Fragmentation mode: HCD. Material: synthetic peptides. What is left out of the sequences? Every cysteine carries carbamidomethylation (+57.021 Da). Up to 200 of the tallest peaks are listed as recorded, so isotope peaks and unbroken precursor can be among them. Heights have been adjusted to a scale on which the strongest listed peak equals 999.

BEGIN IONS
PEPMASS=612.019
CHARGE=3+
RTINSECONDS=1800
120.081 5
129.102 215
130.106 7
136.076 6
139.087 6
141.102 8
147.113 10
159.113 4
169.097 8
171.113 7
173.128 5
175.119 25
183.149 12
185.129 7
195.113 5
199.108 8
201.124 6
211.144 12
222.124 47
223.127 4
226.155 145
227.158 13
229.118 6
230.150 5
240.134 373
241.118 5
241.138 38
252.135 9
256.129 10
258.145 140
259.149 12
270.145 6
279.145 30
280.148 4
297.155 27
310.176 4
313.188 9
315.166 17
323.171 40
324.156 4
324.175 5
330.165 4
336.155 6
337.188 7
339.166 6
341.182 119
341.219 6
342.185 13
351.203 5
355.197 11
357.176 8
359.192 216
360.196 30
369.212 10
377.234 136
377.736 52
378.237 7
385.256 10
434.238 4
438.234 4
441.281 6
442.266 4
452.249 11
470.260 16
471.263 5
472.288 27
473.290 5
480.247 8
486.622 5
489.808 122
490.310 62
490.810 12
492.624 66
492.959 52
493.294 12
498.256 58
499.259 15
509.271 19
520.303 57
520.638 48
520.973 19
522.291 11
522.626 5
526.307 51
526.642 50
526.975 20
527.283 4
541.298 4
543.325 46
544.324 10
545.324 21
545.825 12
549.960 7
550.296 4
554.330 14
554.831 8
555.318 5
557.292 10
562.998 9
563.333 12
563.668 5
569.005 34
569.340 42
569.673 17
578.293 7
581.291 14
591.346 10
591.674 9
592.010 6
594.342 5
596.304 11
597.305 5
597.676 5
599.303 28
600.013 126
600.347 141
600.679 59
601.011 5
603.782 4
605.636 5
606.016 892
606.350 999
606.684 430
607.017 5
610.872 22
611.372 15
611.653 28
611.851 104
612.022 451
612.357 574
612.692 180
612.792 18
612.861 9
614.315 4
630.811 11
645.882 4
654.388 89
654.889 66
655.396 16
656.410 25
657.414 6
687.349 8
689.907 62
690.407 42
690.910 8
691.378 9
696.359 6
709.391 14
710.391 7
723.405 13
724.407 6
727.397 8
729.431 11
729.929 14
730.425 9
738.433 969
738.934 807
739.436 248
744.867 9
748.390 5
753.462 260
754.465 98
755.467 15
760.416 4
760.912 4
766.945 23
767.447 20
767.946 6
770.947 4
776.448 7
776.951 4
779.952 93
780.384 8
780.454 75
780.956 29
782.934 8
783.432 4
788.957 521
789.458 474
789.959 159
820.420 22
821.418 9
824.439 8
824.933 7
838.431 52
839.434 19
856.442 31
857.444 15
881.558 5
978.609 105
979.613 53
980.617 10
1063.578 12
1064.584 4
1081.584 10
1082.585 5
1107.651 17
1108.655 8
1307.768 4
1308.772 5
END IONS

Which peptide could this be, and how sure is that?
EKTPASLEPKPLASPIR
Posterior probability: 0.99

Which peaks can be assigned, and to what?
internal PA-CO = 141.10, internal PA = 169.10, internal TP-CO = 171.11, internal SL-CO = 173.13, y1 = 175.12, internal PL-CO = 183.15, internal LA = 185.13, internal TP = 199.11, internal SL = 201.12, internal PL = 211.14, internal PK = 226.16, internal PK 13C = 227.16, a2 = 230.15, b2-H2O = 240.13, b2-NH3 = 241.12, b2-H2O 13C = 241.14, internal TPA-H2O = 252.14, internal PAS = 256.13, b2 = 258.15, b2 13C = 259.15, internal TPA = 270.15, internal SLE = 330.17, b3-H2O = 341.18, b3-H2O 13C = 342.19, b7-H2O(2+) = 355.20, internal TPAS = 357.18, b3 = 359.19, b3 13C = 360.20, internal PASL = 369.21, y7(2+) = 377.23, y7(2+) 13C = 377.74, y7(2+) 13C2 = 378.24, y3 = 385.26, b4-H2O = 438.23, y8(2+) = 441.28, internal EPKP = 452.25, y4 = 472.29, y4 13C = 473.29, y9(2+) = 489.81, y9(2+) 13C = 490.31, y9(2+) 13C2 = 490.81, y14(3+) = 492.62, y14(3+) 13C = 492.96, y14(3+) 13C2 = 493.29, internal PASLE = 498.26, internal PASLE 13C = 499.26, b5-H2O = 509.27, y15(3+) = 526.31, y15(3+) 13C = 526.64, y15(3+) 13C2 = 526.98, b5 = 527.28, b10(2+) = 541.30, y5 = 543.33, y5 13C = 544.32, y10-H2O(2+) = 545.32, y10-H2O(2+) 13C = 545.83, y10(2+) = 554.33, y10(2+) 13C = 554.83, y16(3+) = 569.01, y16(3+) 13C = 569.34, y16(3+) 13C2 = 569.67, b6-H2O = 596.30, b6-H2O 13C = 597.31, precursor-H2O(3+) = 606.02, precursor-H2O(3+) 13C = 606.35, precursor-H2O(3+) 13C2 = 606.68, precursor-H2O(3+) 13C3 = 607.02, precursor(3+) = 612.02, precursor(3+) 13C = 612.36, precursor(3+) 13C2 = 612.69, b6 = 614.32, y12(2+) = 654.39, y12(2+) 13C = 654.89, y12(2+) 13C2 = 655.40, y6 = 656.41, y6 13C = 657.41, y13(2+) = 689.91, y13(2+) 13C = 690.41, y13(2+) 13C2 = 690.91, b7-H2O = 709.39, b7-H2O 13C = 710.39, b7 = 727.40, y14-H2O(2+) = 729.43, y14-H2O(2+) 13C = 729.93, y14-H2O(2+) 13C2 = 730.43, y14(2+) = 738.43, y14(2+) 13C = 738.93, y14(2+) 13C2 = 739.44, y7 = 753.46, y7 13C = 754.47, y7 13C2 = 755.47, y15-H2O(2+) = 779.95, y15-H2O(2+) 13C = 780.45, y15-H2O(2+) 13C2 = 780.96, y15(2+) = 788.96, y15(2+) 13C = 789.46, y15(2+) 13C2 = 789.96, b8-H2O = 838.43, b8-H2O 13C = 839.43, b8 = 856.44, b8 13C = 857.44, y8 = 881.56, y9 = 978.61, y9 13C = 979.61, y9 13C2 = 980.62, b10-H2O = 1063.58, b10-H2O 13C = 1064.58, b10 = 1081.58, b10 13C = 1082.59, y10 = 1107.65, y10 13C = 1108.66, y12 = 1307.77, y12 13C = 1308.77